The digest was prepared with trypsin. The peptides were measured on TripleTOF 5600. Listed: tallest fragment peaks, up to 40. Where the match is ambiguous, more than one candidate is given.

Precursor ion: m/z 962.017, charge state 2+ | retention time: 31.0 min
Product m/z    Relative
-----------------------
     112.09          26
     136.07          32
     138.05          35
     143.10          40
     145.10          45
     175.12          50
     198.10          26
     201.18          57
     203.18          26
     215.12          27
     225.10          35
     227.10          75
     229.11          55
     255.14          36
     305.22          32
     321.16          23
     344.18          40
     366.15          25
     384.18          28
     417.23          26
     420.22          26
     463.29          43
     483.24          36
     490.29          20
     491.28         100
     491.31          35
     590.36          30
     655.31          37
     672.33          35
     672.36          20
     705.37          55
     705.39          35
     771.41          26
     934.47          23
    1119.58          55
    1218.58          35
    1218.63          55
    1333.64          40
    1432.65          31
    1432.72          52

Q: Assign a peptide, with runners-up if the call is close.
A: [iTRAQ8plex]-WVDVGGAYVGPTQNR [99%]

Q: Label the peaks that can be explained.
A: 136.07 [Y immonium], 175.12 [y1], 463.29 [a1], 491.28 [b1], 590.36 [b2], 655.31 [y6-NH3], 672.36 [y6], 705.39 [b3], 771.41 [y7], 934.47 [y8], 1218.63 [y12], 1333.64 [y13], 1432.72 [y14]